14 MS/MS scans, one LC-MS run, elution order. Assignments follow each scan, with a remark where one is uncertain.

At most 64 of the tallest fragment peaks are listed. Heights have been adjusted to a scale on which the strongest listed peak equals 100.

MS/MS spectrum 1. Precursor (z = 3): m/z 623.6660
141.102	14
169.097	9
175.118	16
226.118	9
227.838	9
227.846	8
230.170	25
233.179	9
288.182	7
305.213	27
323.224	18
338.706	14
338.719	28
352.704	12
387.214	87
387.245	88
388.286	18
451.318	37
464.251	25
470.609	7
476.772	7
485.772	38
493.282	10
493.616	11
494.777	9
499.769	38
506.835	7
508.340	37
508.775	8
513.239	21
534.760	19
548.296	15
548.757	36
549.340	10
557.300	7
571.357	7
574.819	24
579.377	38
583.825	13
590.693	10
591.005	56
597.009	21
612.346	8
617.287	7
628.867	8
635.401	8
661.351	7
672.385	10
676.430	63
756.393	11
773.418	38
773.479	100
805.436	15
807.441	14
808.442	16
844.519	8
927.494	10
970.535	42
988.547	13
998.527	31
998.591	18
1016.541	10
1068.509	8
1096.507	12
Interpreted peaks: {"451.32": "y1", "508.34": "y2", "579.38": "y3", "676.43": "y4", "338.72": "y4++", "773.48": "y5", "387.25": "y5++", "844.52": "y6", "998.59": "y8", "288.18": "b2++", "352.70": "b3++", "513.24": "b6++", "1096.51": "b7", "548.76": "b7++", "773.42": "b4-H3PO4", "387.21": "b4-H3PO4++", "927.49": "b6-H3PO4", "464.25": "b6-H3PO4++", "998.53": "b7-H3PO4", "499.77": "b7-H3PO4++", "548.30": "b8-H3PO4++", "1068.51": "a7", "591.01": "p-H3PO4+++", "141.10": "int(AP-CO)", "169.10": "int(AP)", "226.12": "int(PGA)", "305.21": "cleaved tag"}
Candidates, best first:
* [+304.2071]-RNES[+79.9663]PGAPPAGK[+304.2071]	high

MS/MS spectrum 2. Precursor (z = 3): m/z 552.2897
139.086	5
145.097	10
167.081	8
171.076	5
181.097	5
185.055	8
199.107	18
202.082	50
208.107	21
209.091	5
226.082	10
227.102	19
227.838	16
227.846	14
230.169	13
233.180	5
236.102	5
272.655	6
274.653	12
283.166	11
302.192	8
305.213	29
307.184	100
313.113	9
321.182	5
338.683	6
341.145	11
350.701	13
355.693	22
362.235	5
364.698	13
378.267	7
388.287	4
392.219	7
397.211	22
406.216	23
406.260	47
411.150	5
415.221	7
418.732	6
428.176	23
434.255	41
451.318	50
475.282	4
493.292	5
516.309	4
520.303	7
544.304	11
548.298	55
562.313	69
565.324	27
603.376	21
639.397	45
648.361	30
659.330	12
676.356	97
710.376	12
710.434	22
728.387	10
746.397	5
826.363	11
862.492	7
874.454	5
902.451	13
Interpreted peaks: {"451.32": "y1", "639.40": "y3", "710.43": "y4", "406.26": "b1", "493.29": "b2", "475.28": "b2-H2O", "562.31": "b3-H3PO4", "746.40": "b5-H3PO4", "826.36": "b5-H2O", "378.27": "a1", "305.21": "cleaved tag"}
Candidates, best first:
* [+304.2071]-TSS[+79.9663]PSTASTK[+304.2071]	fairly high

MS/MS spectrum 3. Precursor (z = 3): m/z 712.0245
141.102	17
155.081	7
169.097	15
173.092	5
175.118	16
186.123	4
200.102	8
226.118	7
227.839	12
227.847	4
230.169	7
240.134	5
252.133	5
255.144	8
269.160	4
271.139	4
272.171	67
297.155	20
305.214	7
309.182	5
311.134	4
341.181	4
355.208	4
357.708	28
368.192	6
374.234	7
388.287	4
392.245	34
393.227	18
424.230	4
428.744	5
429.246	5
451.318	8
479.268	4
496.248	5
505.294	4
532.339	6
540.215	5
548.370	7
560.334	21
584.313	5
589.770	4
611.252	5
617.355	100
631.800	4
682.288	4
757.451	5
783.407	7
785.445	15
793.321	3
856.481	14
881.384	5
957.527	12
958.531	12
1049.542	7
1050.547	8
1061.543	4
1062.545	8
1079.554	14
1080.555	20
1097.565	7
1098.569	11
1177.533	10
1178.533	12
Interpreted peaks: {"175.12": "y1", "272.17": "y2", "540.22": "y4", "611.25": "y5", "682.29": "y6", "881.38": "y8", "1177.53": "y11", "392.25": "b1", "560.33": "b3", "617.36": "b4", "785.45": "b6", "856.48": "b7", "957.53": "b8", "255.14": "y2-NH3", "355.21": "y3-H3PO4", "584.31": "y6-H3PO4", "793.32": "y7-NH3", "783.41": "y8-H3PO4", "1079.55": "y11-H3PO4", "532.34": "a3", "757.45": "a6", "141.10": "int(PA-CO)", "155.08": "int(GP)", "169.10": "int(PA)", "173.09": "int(AT)", "200.10": "int(AQ)", "226.12": "int(PAG)", "240.13": "int(PAA)", "271.14": "int(AQA)", "297.16": "int(PAQ)", "341.18": "int(PAAT)", "368.19": "int(PAQA)", "496.25": "int(PAQAQ)", "305.21": "cleaved tag", "958.53": "b8 isotope", "1178.53": "y11 isotope"}
Candidates, best first:
* [+304.2071]-SPAGPAATPAQAQAAST[+79.9663]PR	high

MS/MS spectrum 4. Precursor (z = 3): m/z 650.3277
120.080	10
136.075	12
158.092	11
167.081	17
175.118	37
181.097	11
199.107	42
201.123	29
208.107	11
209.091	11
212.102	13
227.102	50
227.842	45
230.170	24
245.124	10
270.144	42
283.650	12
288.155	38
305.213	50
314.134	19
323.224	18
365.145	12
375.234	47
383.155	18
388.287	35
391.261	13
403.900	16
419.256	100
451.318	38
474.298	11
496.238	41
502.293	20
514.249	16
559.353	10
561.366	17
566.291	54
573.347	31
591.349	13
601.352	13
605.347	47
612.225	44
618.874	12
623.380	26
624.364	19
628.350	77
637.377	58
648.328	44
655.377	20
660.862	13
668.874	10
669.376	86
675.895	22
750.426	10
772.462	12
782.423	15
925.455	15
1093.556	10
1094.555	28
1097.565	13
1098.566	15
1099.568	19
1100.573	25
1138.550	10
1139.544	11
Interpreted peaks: {"612.23": "y5", "419.26": "b1", "566.29": "b2", "605.35": "b5++", "669.38": "b6++", "782.42": "b8++", "201.12": "y2-H3PO4", "288.16": "y3-H3PO4", "514.25": "y5-H3PO4", "502.29": "b2-CH4SO", "660.86": "b6-NH3++", "391.26": "a1", "314.13": "int(PES)", "772.46": "int(PNK[+304.2071]Q)", "305.21": "cleaved tag"}
Candidates, best first:
* [+304.2071]-NM[+15.9949]PNK[+304.2071]QPESS[+79.9663]L	fairly high
* [+304.2071]-NM[+15.9949]PNK[+304.2071]QPES[+79.9663]SL	very low

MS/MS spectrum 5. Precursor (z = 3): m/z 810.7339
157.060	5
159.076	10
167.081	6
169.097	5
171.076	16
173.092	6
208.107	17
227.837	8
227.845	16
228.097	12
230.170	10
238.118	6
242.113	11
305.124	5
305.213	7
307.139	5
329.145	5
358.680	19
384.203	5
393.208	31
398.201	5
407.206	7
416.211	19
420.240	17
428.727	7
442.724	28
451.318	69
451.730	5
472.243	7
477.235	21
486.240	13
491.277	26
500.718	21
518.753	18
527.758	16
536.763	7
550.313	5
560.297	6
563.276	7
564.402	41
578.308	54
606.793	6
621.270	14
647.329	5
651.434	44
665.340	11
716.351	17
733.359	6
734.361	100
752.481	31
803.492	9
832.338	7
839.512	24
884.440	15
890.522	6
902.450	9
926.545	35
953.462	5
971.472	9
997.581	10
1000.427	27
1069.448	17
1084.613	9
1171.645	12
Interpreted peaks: {"451.32": "y1", "564.40": "y2", "651.43": "y3", "752.48": "y4", "839.51": "y5", "926.55": "y6", "997.58": "y7", "1084.61": "y8", "1171.65": "y9", "420.24": "b1", "491.28": "b2", "578.31": "b3", "665.34": "b4", "832.34": "b5", "1000.43": "b7", "560.30": "b3-H2O", "647.33": "b4-H2O", "734.36": "b5-H3PO4", "902.45": "b7-H3PO4", "1069.45": "b8-H2O", "550.31": "a3", "159.08": "int(AS)", "169.10": "int(PA)", "173.09": "int(TA)", "305.21": "cleaved tag"}
Candidates, best first:
* [+304.2071]-DASSS[+79.9663]PASTASSASSTSLK[+304.2071]	high

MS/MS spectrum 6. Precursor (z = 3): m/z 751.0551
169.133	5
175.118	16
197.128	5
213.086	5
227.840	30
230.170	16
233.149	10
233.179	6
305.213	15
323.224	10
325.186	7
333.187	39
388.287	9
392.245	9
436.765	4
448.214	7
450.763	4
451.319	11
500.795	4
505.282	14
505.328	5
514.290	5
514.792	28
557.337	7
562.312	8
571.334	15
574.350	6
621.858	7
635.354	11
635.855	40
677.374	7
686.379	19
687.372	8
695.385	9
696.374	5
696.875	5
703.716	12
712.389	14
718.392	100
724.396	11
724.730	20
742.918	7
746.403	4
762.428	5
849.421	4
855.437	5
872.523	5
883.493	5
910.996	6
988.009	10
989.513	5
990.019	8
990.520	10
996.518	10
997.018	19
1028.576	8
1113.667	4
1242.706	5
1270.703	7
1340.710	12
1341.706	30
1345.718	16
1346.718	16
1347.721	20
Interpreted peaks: {"175.12": "y1", "333.19": "y3", "448.21": "y4", "505.28": "y6++", "696.37": "y10++", "392.25": "b1", "505.33": "b2", "687.37": "y10-H2O++", "574.35": "b3-H3PO4", "762.43": "b5-H3PO4", "911.00": "b12-H3PO4++", "718.39": "p-H3PO4+++", "677.37": "int(DK[+304.2071]E)", "305.21": "cleaved tag", "696.88": "y10++ isotope"}
Candidates, best first:
* [+304.2071]-SIS[+79.9663]TSGPLDK[+304.2071]EDTGR	medium
* [+304.2071]-SISTS[+79.9663]GPLDK[+304.2071]EDTGR	very low
* [+304.2071]-SIST[+79.9663]SGPLDK[+304.2071]EDTGR	very low

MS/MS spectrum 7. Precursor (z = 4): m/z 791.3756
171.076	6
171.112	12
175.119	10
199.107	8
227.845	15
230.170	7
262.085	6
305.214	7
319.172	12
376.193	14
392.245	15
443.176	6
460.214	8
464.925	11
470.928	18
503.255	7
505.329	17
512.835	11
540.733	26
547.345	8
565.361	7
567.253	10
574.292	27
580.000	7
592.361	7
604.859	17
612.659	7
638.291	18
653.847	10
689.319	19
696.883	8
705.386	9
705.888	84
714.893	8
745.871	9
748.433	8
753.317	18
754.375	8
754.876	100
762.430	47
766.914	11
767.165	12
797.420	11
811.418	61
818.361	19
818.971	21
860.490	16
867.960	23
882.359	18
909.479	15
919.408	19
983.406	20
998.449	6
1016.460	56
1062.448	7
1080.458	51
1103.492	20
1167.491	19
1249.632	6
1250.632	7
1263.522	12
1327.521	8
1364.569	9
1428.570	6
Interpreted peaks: {"175.12": "y1", "319.17": "y3", "567.25": "y5", "638.29": "y6", "753.32": "y7", "882.36": "y8", "983.41": "y9", "1080.46": "y10", "540.73": "y10++", "1167.49": "y11", "1327.52": "y12", "1428.57": "y13", "392.25": "b1", "505.33": "b2", "592.36": "b3", "512.84": "b4++", "653.85": "b6++", "754.88": "b8++", "811.42": "b9++", "867.96": "b10++", "503.26": "y5-CH4SO", "574.29": "y6-CH4SO", "689.32": "y7-CH4SO", "818.36": "y8-CH4SO", "919.41": "y9-CH4SO", "1016.46": "y10-CH4SO", "1062.45": "y10-H2O", "1103.49": "y11-CH4SO", "1263.52": "y12-CH4SO", "1364.57": "y13-CH4SO", "547.35": "b5-H3PO4++", "604.86": "b6-H3PO4++", "705.89": "b8-H3PO4++", "745.87": "b8-H2O++", "762.43": "b9-H3PO4++", "818.97": "b10-H3PO4++", "909.48": "b11-H2O++", "1249.63": "b18-H3PO4++", "171.11": "int(PT-CO)", "199.11": "int(PT)", "262.09": "int(TC[+57.0215])", "443.18": "int(PTED)", "305.21": "cleaved tag"}
Candidates, best first:
* [+304.2071]-SLSK[+304.2071]S[+79.9663]DSDLLTC[+57.0215]SPTEDATM[+15.9949]GSR	high

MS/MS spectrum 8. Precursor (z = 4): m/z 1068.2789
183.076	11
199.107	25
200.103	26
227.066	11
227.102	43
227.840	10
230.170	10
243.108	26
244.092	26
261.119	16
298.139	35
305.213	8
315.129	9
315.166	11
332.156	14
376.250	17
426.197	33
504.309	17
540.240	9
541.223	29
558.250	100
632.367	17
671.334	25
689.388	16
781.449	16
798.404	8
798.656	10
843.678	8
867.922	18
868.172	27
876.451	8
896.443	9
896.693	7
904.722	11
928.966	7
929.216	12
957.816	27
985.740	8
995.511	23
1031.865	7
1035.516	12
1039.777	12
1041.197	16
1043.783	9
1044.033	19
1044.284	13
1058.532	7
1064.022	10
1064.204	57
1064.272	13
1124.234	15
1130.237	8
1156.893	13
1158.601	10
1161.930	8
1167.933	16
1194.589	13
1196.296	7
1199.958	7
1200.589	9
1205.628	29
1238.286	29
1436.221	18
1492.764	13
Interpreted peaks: {"261.12": "y2", "332.16": "y3", "558.25": "y5", "671.33": "y6", "376.25": "b1", "504.31": "b2", "632.37": "b3", "689.39": "b4", "781.45": "b10++", "1436.22": "b20++", "957.82": "b20+++", "1492.76": "b21++", "995.51": "b21+++", "1041.20": "b22+++", "1200.59": "b26+++", "1238.29": "b27+++", "243.11": "y2-H2O", "244.09": "y2-NH3", "315.13": "y3-NH3", "540.24": "y5-H2O", "541.22": "y5-NH3", "1043.78": "p-H3PO4++++", "1064.02": "p-NH3++++", "199.11": "int(PT)", "200.10": "int(AQ)", "227.10": "int(PE)", "298.14": "int(PEA)", "426.20": "int(PEAQ)", "305.21": "cleaved tag", "1044.03": "p-H3PO4++++ isotope", "1044.28": "p-H3PO4++++ 2nd isotope", "1064.27": "p-NH3++++ isotope"}
Candidates, best first:
* [+304.2071]-AQQGPSAQGK[+304.2071]PTYFREEEEEIHS[+79.9663]PTLLPEAQN	medium
* [+304.2071]-AQQGPSAQGK[+304.2071]PTYFREEEEEIHSPT[+79.9663]LLPEAQN	very low

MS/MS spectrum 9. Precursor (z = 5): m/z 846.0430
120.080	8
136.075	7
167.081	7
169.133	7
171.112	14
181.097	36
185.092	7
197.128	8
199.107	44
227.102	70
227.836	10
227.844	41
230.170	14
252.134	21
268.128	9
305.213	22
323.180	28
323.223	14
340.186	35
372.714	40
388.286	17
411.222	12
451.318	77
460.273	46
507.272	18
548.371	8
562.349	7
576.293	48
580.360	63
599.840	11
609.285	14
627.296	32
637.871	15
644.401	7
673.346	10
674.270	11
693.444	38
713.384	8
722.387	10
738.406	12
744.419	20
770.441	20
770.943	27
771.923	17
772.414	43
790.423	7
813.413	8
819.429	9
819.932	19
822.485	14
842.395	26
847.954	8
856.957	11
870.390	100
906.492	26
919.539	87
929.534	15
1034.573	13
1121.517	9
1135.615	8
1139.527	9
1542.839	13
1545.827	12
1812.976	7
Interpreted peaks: {"451.32": "y1", "580.36": "y2", "693.44": "y3", "822.49": "y4", "919.54": "y5", "460.27": "y5++", "1034.57": "y6", "1135.62": "y7", "1545.83": "y11", "507.27": "b2", "674.27": "b3", "870.39": "b5", "1139.53": "b8", "562.35": "y2-H2O", "576.29": "b3-H3PO4", "673.35": "b4-H3PO4", "772.41": "b5-H3PO4", "1121.52": "b8-H2O", "842.40": "a5", "167.08": "int(PS-H2O)", "169.13": "int(PV-CO)", "171.11": "int(AV)", "181.10": "int(PT-H2O)", "185.09": "int(PS)", "197.13": "int(PV)", "199.11": "int(PT)", "227.10": "int(PE)", "340.19": "int(PEL)", "411.22": "int(PELA)", "627.30": "int(PELATD)", "644.40": "int(GGPK[+304.2071])", "305.21": "cleaved tag"}
Candidates, best first:
* [+304.2071]-SDS[+79.9663]PVPTAPTSGGPK[+304.2071]PSTASAVPELATDPELEK[+304.2071]	fairly high

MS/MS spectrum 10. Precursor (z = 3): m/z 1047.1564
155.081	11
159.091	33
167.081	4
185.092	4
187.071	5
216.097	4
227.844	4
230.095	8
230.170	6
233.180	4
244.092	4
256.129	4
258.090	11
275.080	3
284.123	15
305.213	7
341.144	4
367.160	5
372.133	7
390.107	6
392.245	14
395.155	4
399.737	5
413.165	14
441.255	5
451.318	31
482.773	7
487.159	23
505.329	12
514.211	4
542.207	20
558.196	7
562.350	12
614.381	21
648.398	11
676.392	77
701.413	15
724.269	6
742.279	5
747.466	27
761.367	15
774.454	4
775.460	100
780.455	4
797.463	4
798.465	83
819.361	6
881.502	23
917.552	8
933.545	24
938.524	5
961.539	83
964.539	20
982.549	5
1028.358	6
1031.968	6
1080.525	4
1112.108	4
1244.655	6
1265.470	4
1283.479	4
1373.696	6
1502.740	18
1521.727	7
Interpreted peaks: {"451.32": "y1", "614.38": "y2", "701.41": "y3", "798.47": "y4", "399.74": "y4++", "1080.53": "y6", "819.36": "y11++", "392.25": "b1", "505.33": "b2", "562.35": "b3", "676.39": "b4", "775.46": "b5", "961.54": "b6", "1244.66": "b9", "1373.70": "b10", "1502.74": "b11", "780.46": "y4-H2O", "881.50": "y5-H3PO4", "441.26": "y5-H3PO4++", "982.55": "y6-H3PO4", "648.40": "a4", "747.47": "a5", "933.55": "a6", "155.08": "int(PG)", "167.08": "int(PS-H2O)", "185.09": "int(PS)", "187.07": "int(GE)", "230.10": "int(PC[+57.0215]-CO)", "258.09": "int(PC[+57.0215])", "275.08": "int(C[+57.0215]N)", "284.12": "int(PGE)", "372.13": "int(PC[+57.0215]N)", "390.11": "int(C[+57.0215]ND)", "413.17": "int(PGEE)", "487.16": "int(PC[+57.0215]ND)", "542.21": "int(PGEEE)", "558.20": "int(PC[+57.0215]NDA)", "159.09": "Imm-W", "305.21": "cleaved tag"}
Candidates, best first:
* [+304.2071]-SLGNVWPGEEEPC[+57.0215]NDATT[+79.9663]PSYK[+304.2071]	high

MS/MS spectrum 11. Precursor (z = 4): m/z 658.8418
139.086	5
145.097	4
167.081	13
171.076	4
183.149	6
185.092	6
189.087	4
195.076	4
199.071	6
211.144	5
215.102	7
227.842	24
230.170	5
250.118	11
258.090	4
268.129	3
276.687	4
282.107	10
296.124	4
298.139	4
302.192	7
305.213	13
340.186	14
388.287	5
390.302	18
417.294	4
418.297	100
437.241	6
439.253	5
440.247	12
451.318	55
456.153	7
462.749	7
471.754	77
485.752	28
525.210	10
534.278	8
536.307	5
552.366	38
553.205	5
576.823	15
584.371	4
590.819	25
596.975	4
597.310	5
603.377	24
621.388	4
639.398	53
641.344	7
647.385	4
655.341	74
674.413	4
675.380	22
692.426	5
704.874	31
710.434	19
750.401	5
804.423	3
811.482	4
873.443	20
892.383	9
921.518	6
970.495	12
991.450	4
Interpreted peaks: {"451.32": "y1", "552.37": "y2", "276.69": "y2++", "639.40": "y3", "710.43": "y4", "811.48": "y5", "418.30": "b1", "675.38": "b3", "804.42": "b4", "621.39": "y3-H2O", "692.43": "y4-H2O", "873.44": "b5-H3PO4", "970.50": "b6-H3PO4", "390.30": "a1", "647.39": "a3", "340.19": "int(PLE)", "437.24": "int(PPLE)", "439.25": "int(PLEV)", "536.31": "int(PPLEV)", "305.21": "cleaved tag"}
Candidates, best first:
* [+304.2071]-IPC[+57.0215]ES[+79.9663]PPLEVVDTTASTK[+304.2071]	high

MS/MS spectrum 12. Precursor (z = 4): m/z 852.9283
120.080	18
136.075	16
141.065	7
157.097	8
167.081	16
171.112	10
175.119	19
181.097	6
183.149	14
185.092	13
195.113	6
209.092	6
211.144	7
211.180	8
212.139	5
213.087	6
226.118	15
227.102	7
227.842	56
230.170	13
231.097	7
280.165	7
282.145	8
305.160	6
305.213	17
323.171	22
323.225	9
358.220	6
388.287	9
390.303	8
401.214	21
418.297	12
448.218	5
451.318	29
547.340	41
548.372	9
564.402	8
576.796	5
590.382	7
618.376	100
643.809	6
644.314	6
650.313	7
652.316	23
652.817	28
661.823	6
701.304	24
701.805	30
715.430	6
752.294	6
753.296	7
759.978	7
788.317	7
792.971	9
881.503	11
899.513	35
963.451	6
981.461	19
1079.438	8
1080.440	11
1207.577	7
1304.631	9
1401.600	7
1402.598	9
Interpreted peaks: {"175.12": "y1", "401.21": "y3", "752.29": "y6", "1079.44": "y9", "1401.60": "y12", "701.30": "y12++", "418.30": "b1", "547.34": "b2", "618.38": "b3", "715.43": "b4", "899.51": "b6", "981.46": "y9-H3PO4", "652.32": "y12-H3PO4++", "881.50": "b6-H2O", "390.30": "a1", "590.38": "a3", "282.15": "int(PPS)", "323.17": "int(PPQ)", "650.31": "int(PPQPTE)", "305.21": "cleaved tag", "652.82": "y12-H3PO4++ isotope", "701.81": "y12++ isotope", "1402.60": "y12 isotope"}
Candidates, best first:
* [+304.2071]-LEAPPSPSLGSGLGTEPLPPQPTEPSS[+79.9663]PER	medium
* [+304.2071]-LEAPPSPSLGSGLGTEPLPPQPTEPS[+79.9663]SPER	very low

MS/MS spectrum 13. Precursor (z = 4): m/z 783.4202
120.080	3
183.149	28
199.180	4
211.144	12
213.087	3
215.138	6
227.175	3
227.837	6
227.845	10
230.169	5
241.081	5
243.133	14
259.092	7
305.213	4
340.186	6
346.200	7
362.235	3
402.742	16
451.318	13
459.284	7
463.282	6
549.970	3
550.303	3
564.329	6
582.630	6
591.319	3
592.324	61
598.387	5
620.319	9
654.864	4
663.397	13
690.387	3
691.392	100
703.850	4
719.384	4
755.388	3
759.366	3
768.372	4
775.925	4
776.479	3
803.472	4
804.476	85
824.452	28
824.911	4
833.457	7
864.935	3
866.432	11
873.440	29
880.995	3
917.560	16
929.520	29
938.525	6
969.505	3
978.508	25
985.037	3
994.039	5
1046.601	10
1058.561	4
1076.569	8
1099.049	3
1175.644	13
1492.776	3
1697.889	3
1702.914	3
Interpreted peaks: {"451.32": "y1", "598.39": "y2", "703.85": "y9++", "768.37": "y10++", "824.91": "y11++", "873.44": "y12++", "582.63": "y12+++", "620.32": "y13+++", "978.51": "y14++", "362.24": "b1", "463.28": "b2", "592.32": "b3", "691.39": "b4", "804.48": "b5", "917.56": "b6", "1046.60": "b7", "1175.64": "b8", "654.86": "y9-H3PO4++", "719.38": "y10-H3PO4++", "759.37": "y10-H2O++", "775.93": "y11-H3PO4++", "824.45": "y12-H3PO4++", "864.94": "y12-NH3++", "881.00": "y13-H3PO4++", "929.52": "y14-H3PO4++", "969.51": "y14-H2O++", "994.04": "y15-H3PO4++", "1058.56": "y16-H3PO4++", "564.33": "a3", "663.40": "a4", "776.48": "a5", "183.15": "int(PL-CO)", "199.18": "int(LL-CO)", "211.14": "int(PL)", "215.14": "int(LE-CO)", "227.18": "int(LL)", "241.08": "int(EE-H2O)", "243.13": "int(LE)", "259.09": "int(EE)", "340.19": "int(EPL)", "120.08": "Imm-F", "305.21": "cleaved tag"}
Candidates, best first:
* [+304.2071]-GTEVLLEEPLPLETARES[+79.9663]PSFK[+304.2071]	medium
* [+304.2071]-GTEVLLEEPLPLETARESPS[+79.9663]FK[+304.2071]	very low

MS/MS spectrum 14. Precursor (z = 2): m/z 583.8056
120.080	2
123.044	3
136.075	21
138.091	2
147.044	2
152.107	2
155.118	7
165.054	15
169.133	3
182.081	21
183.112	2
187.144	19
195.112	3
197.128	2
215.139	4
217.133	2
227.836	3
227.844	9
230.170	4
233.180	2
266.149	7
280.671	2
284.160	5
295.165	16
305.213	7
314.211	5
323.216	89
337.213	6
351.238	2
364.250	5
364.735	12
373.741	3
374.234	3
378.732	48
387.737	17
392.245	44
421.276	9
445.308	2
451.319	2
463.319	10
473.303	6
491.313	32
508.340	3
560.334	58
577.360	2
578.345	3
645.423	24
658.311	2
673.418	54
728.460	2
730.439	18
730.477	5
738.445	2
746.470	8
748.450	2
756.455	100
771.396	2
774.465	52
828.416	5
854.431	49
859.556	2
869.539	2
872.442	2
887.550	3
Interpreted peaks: {"182.08": "y1", "295.17": "y2", "392.25": "b1", "491.31": "b2", "658.31": "b3", "771.40": "b4", "872.44": "b5", "473.30": "b2-H2O", "560.33": "b3-H3PO4", "673.42": "b4-H3PO4", "774.47": "b5-H3PO4", "854.43": "b5-H2O", "887.55": "b6-H3PO4", "364.25": "a1", "463.32": "a2", "187.14": "int(LT-CO)", "197.13": "int(LT-H2O)", "215.14": "int(LT)", "136.08": "Imm-Y", "305.21": "cleaved tag"}
Candidates, best first:
* [+304.2071]-SVS[+79.9663]LTIY	high

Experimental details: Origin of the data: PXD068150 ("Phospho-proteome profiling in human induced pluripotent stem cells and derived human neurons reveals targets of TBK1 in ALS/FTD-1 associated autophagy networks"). Species of origin: Homo sapiens. Conditions of this sample: method: TMTpro 18-plex, Orbitrap HCD MS2. Proteins were cut into peptides with trypsin. Fragment ions were generated by HCD.